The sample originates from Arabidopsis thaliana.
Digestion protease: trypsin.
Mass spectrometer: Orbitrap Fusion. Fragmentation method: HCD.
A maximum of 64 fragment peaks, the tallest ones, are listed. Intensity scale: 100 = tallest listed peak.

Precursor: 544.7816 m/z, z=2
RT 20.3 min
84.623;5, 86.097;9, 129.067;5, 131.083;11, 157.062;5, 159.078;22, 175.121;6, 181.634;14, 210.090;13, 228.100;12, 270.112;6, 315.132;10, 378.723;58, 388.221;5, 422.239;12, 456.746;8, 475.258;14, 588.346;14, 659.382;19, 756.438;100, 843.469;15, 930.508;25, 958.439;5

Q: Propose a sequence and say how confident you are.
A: ASSSPALSSGPK (0.99)

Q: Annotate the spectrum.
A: 388.221 = y(4), 475.258 = y(5) +S, 588.346 = y(6) +L, 659.382 = y(7) +A, 756.438 = y(8) +P, 378.723 = y(8)^2, 843.469 = y(9) +S, 422.239 = y(9)^2, 930.508 = y(10) +S, 159.078 = b(2) +AS, 456.746 = y(10)-18^2, 228.100 = b(3)-18, 315.132 = b(4)-18, 131.083 = a(2), 86.097 = immonium L/I

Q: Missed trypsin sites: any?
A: Count: 0.